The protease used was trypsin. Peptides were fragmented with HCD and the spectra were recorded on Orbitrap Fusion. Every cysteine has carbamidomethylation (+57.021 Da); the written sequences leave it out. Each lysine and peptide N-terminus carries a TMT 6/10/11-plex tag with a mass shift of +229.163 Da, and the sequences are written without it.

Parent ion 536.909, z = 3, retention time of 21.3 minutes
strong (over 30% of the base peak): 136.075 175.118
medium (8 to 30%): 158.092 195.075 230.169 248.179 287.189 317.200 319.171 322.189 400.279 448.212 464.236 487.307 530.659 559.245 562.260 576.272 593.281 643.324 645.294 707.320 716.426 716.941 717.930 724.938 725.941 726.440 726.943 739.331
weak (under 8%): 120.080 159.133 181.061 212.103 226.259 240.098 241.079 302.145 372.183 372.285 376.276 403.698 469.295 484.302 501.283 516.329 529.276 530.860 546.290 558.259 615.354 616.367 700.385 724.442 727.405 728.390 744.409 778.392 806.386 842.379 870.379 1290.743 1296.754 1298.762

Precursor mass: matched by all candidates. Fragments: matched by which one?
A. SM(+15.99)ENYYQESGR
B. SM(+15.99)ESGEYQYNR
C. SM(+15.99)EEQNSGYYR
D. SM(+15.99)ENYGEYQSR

It's A: SM(+15.99)ENYYQESGR. How many b and y ions match? 10 for A, 5 for B, 6 for C and 7 for D.

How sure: very strong
Ions assigned:
| m/z | ion |
|---|---|
| 136.075 | imm(Y) |
| 158.092 | y1-NH3 |
| 175.118 | y1 |
| 230.169 | intact tag |
| 302.145 | y3-NH3 |
| 317.200 | b1 |
| 319.171 | y3 |
| 448.212 | y4 |
| 464.236 | b2 |
| 529.276 | b3-CH4SO |
| 558.259 | y5-H2O |
| 559.245 | y5-NH3 |
| 576.272 | y5 |
| 593.281 | b3 |
| 643.324 | b4-CH4SO |
| 707.320 | b4 |
| 739.331 | y6 |
| 806.386 | b5-CH4SO |
| 870.379 | b5 |